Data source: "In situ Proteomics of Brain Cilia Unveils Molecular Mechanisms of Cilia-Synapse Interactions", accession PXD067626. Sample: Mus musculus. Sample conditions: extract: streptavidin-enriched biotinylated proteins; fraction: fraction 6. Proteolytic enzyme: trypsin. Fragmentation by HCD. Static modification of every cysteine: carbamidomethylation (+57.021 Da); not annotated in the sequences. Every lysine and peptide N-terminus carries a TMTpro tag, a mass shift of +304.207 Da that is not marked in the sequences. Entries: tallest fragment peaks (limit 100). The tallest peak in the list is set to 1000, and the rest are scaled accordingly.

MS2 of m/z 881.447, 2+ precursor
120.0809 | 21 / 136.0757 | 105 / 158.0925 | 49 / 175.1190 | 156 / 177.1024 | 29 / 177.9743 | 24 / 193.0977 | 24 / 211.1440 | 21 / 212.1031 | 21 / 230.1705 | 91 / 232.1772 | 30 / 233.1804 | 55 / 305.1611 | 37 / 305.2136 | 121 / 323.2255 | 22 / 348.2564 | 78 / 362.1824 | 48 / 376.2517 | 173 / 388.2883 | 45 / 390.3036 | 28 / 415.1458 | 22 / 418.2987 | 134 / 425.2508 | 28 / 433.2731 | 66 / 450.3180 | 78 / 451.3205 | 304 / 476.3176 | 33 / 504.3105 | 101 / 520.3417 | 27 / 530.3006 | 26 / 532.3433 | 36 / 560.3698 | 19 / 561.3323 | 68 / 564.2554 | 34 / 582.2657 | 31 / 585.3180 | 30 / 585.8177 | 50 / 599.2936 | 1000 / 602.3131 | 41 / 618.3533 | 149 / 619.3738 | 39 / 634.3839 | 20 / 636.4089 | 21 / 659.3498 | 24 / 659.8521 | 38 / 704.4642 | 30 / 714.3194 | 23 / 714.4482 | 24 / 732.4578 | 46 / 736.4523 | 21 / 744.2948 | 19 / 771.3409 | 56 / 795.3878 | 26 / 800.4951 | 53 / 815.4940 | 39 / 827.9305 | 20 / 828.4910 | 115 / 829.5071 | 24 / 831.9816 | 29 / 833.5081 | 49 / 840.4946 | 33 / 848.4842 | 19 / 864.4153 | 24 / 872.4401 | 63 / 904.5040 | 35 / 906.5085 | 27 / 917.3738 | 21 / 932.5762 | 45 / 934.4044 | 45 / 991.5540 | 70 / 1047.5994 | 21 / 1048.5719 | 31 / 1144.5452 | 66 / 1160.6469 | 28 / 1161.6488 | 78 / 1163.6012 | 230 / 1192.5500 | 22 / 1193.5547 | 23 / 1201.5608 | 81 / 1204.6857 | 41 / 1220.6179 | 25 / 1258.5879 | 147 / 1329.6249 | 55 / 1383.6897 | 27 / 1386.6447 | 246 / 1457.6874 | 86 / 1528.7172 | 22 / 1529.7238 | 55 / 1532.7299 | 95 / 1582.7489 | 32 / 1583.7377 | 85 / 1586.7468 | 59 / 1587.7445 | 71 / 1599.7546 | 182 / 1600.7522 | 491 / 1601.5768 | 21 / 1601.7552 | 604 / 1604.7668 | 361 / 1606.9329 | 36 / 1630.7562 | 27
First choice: AGAGGPLYGDGYGFR
Estimated confidence: 0.99
Molecular formula: C74[13C]7H117N19[15N]2O23
Theoretical neutral mass: 1760.8807 Da
Explained intensity: 46%
Backbone bonds with an ion: 12 of 14
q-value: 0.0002
Residues the ladder does not order: P6-L7, G13-F14
Peak labels:
120.08  imm(F)
136.08  imm(Y)
158.09  y1-NH3
175.12  y1
211.14  int(PL)
212.10  int(GGP)
305.16  y2-NH3
305.21  tag ion
348.26  a1
362.18  y3-NH3
376.25  b1
433.27  b2
476.32  a3
504.31  b3
561.33  b4
582.27  y5-NH3
599.29  y5
618.35  b5
714.32  y6
771.34  y7
800.50  a7
828.49  b7
872.44  parent-H2O++
917.37  y8-NH3
934.40  y8
991.55  b8
1048.57  b9
1144.55  y10
1163.60  b10
1201.56  y11
1220.62  b11
1258.59  y12
1329.62  y13
1383.69  b12
1386.64  y14